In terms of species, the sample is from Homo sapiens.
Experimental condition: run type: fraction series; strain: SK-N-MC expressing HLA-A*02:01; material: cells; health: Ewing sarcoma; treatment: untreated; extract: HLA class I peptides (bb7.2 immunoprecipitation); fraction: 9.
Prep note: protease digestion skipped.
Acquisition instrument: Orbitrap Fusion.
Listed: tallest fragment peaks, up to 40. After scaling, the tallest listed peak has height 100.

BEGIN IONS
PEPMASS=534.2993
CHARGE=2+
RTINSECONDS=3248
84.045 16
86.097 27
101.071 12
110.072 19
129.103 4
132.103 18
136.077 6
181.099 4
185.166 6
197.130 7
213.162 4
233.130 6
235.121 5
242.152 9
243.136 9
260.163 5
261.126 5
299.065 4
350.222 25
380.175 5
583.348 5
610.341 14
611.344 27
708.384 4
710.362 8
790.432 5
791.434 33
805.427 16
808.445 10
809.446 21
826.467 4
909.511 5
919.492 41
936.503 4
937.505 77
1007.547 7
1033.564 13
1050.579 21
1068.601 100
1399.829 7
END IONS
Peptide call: VLHPYPTQI
Certainty: almost certain
PTMs: none; Formula: C51H78N12O13; Calculated monoisotopic mass: 1066.5811 Da; Cleavages seen: 5 of 8; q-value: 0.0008; Protein: Dolichyl-diphosphooligosaccharide--protein glycosyltransferase subunit 1 (RPN1, P04843); Protein positions: 138-146; Measured neutral mass: 1066.584 Da; Residues the ladder does not order: V1-L2, P4-Y5, P6-T7
Peak annotations: 132.103 (y1); 260.163 (y2); 213.162 (b2); 350.222 (b3); 610.341 (b5); 808.445 (b7); 936.503 (b8); 242.152 (y2-H2O); 243.136 (y2-NH3); 790.432 (b7-H2O); 185.166 (a2); 84.045 (Imm-Q-NH3); 86.097 (Imm-L/I); 101.071 (Imm-Q); 110.072 (Imm-H); 136.077 (Imm-Y)